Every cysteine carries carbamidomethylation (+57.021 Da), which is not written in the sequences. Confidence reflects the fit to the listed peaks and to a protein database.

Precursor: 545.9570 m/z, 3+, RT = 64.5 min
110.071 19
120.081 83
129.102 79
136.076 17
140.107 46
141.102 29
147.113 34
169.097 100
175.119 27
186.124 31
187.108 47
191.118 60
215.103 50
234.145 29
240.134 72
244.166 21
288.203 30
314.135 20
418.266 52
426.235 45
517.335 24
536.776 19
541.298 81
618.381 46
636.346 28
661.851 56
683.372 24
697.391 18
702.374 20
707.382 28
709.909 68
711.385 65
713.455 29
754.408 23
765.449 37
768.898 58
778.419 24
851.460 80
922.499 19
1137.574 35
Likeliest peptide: VDVGKDQEFTVK(+56.03)SK (probable, 90%)
Monoisotopic mass: 1634.8516 Da | Matched intensity: 43% | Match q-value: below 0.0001 | From protein: Filamin-A (FLNA, P21333) | Location: 983-996 | Species: Homo sapiens | Order not shown by the fragments: G4-K5, D6-E8
Peak identities: {"imm(F)": 120.08, "y1-H2O": 129.10, "y1": 147.11, "a2": 187.11, "b2": 215.10, "y2": 234.15, "y3": 418.27, "y4": 517.34, "y5": 618.38, "y11^2+": 661.85, "y12-H2O^2+": 702.37, "y12^2+": 711.39, "y6": 765.45, "y13^2+": 768.90, "y9": 1137.57}

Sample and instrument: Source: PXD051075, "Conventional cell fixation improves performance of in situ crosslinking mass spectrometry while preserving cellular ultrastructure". Species in the dataset: Escherichia coli and Homo sapiens. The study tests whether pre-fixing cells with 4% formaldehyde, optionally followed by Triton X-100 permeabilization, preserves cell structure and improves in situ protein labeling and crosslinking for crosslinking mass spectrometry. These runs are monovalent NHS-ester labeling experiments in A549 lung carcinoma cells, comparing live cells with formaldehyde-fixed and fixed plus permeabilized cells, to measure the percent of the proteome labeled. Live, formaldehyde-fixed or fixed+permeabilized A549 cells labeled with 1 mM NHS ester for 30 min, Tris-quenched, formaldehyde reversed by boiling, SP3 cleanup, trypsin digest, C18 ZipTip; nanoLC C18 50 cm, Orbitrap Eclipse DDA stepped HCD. The sample: strain: A549; material: cells; treatment: no fixation; dose: 1 mM labeling reagent; time: 30 min labeling; medium: Ham's F-12K with 10% FBS. Proteins were proteolysed with trypsin. Spectra from Orbitrap Eclipse, fragmentation method HCD.